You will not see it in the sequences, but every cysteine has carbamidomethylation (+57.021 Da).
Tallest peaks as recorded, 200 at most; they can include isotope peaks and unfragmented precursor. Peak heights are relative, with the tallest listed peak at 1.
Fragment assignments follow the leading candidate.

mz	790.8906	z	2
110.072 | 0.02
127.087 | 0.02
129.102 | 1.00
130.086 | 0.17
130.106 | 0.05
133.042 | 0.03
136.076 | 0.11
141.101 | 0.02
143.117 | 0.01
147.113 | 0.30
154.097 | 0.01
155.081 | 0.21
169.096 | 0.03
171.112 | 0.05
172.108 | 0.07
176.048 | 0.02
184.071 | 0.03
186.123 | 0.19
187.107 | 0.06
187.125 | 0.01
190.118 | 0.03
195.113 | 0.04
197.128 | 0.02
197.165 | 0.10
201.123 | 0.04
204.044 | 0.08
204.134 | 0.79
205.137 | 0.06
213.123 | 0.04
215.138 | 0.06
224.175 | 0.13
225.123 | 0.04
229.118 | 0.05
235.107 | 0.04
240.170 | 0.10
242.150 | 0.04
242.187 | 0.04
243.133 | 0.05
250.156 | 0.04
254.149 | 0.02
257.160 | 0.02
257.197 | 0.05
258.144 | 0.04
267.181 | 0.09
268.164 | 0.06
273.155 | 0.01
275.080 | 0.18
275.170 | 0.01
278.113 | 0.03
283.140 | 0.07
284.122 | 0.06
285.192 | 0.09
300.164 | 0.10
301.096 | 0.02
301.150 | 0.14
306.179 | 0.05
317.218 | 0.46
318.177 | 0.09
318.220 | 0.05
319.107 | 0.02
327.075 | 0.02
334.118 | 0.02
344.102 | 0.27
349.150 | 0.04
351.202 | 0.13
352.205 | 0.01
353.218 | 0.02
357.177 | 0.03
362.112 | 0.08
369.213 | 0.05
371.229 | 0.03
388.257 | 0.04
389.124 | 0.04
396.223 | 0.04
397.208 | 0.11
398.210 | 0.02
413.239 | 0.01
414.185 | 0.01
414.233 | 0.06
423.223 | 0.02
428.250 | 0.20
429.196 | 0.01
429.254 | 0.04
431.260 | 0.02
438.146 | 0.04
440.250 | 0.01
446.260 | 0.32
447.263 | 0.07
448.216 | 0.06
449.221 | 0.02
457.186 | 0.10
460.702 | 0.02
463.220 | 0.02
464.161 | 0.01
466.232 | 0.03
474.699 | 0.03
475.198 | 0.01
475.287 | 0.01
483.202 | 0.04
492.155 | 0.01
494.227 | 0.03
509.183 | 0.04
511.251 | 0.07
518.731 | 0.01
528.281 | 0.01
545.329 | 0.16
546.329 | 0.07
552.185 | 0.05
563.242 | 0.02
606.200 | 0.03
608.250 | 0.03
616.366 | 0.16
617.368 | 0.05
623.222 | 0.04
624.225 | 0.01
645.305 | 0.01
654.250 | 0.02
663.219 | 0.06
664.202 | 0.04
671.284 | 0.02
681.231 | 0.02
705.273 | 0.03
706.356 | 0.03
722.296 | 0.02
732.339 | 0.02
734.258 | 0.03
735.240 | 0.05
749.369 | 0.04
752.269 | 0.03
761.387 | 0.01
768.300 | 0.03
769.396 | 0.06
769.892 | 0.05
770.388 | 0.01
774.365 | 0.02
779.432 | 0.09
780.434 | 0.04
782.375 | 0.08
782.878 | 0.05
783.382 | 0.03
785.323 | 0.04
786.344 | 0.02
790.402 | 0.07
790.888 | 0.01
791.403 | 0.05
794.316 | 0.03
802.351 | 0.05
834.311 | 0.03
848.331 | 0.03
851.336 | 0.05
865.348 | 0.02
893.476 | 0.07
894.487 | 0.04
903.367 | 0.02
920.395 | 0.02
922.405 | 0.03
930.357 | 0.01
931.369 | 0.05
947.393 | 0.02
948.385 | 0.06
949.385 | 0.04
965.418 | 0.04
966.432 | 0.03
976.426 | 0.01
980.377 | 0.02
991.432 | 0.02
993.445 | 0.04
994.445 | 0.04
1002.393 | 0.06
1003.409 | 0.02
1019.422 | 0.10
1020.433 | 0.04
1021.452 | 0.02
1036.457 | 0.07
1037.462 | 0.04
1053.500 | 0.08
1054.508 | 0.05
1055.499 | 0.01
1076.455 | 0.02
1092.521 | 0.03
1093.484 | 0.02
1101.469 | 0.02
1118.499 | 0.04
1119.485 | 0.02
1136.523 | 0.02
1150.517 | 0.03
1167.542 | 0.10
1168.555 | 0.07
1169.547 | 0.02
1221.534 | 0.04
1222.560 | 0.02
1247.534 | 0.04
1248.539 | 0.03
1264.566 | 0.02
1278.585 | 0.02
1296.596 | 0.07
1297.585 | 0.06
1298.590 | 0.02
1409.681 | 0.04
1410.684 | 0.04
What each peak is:
ion	m/z
y1 +K	147.11
y2 +G	204.13
y3 +L	317.22
y4 +E	446.26
y5 +V	545.33
y6 +A	616.37
y7 +Y	779.43
y8 +N	893.48
y9 +C	1053.50
y10 +N	1167.54
y11 +E	1296.60
y12 +L	1409.68
b1 +(+43.01)-K	172.11
b2 +L	285.19
b3 +E	414.23
b4 +N	528.28
b6 +CN	802.35
b7 +Y	965.42
b8 +A	1036.46
b8++	518.73
b10 +VE	1264.57
y1-H2O	129.10
y1-NH3	130.09
y2-H2O	186.12
y2-NH3	187.11
y4-H2O	428.25
y10-NH3	1150.52
y11-H2O	1278.59
b2-H2O	267.18
b2-NH3	268.16
b3-H2O	396.22
b3-NH3	397.21
b4-NH3	511.25
b5-NH3	671.28
b6-NH3	785.32
b7-H2O	947.39
b7-NH3	948.39
b7-NH3++	474.70
b8-NH3	1019.42
b9-NH3	1118.50
b10-NH3	1247.53
a2	257.20
precursor-NH3++	782.38
precursor++	790.89
int(AV-CO)	143.12
int(AV)	171.11
int(VE-CO)	201.12
int(LE-CO)	215.14
int(LE-H2O)	225.12
int(VE)	229.12
int(YA)	235.11
int(LE)	243.13
int(NC)	275.08
int(NY)	278.11
int(NYA)	349.15
int(LEN)	357.18
int(NCN)	389.12
int(AVEL)	413.24
int(CNY)	438.15
int(NYAV)	448.22
int(YAVE)	463.22
int(CNYA)	509.18
int(NCNY)	552.19
C(cam) immonium	133.04
Y immonium	136.08
y1-H2O isotope	130.11
y2-H2O isotope	187.13
y2 isotope	205.14
y3 isotope	318.22
b3-NH3 isotope	398.21
y4-H2O isotope	429.25
y4 isotope	447.26
int(NYAV) isotope	449.22
b7-NH3++ isotope	475.20
y5 isotope	546.33
y6 isotope	617.37
y7 isotope	780.43
precursor-NH3++ isotope	782.88
precursor-NH3++ 2nd isotope	783.38
y8 isotope	894.49
b7-NH3 isotope	949.39
b8-NH3 isotope	1020.43
b8 isotope	1037.46
y9 isotope	1054.51
y10 isotope	1168.56
b10-NH3 isotope	1248.54
y12 isotope	1410.68
Top candidate: (+43.01)-KLENCNYAVELGK - 70%; (+43.01)-KIENCNYAVELGK - 25%
Neutral mass: 1579.767 Da

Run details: The sample was sourced from Homo sapiens. Sample conditions: material: lung tissue; clinical group: lung squamous cell carcinoma tumor; method: label-free LC-MS/MS, Q Exactive, basic reversed-phase fractionation; fraction: bRPLC fraction 09. The digestion used trypsin. Method used for fragmentation: HCD.